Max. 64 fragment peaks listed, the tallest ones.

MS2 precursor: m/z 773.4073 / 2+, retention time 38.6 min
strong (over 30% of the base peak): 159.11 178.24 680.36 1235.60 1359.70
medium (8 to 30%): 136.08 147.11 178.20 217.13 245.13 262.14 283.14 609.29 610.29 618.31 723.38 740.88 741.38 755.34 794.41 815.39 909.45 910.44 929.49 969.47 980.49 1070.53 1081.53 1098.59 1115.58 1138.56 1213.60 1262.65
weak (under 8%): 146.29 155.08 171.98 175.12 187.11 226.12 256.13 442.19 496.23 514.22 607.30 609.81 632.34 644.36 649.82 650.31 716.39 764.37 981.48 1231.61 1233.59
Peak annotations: y_1 at 147.11; a_2 at 159.11; b_2 at 187.11; y_2 at 262.14; y_6 at 644.36; y_11 2+ at 680.36; y_8 at 929.49; b_8-H2O at 981.48; b_9 at 1070.53; y_9 at 1115.58; y_10 at 1262.65; y_11 at 1359.70
Best hit: SVPFWERPATLDK
Probability: 0.99
Other candidates: none found
Monoisotopic mass: 1544.7987 Da
Precursor mass error: +0.9 ppm
Explained intensity: 38%
Bond coverage: 8 of 12
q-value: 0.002
From protein: Uncharacterized protein (I4F81_011274, A0ACC3CG85)
Position in protein: 52-64
Stretches of unproven order: S1-V2, E6-R7, P8-A9, T10-L11

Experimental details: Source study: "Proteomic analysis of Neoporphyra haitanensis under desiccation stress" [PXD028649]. The sample was obtained from Pyropia haitanensis. Conditions of this sample: material: thalli; treatment: desiccation to 5% relative water content. The peptides result from digestion with trypsin. For these measurements the instrument was Orbitrap Fusion Lumos and fragmentation was done by HCD.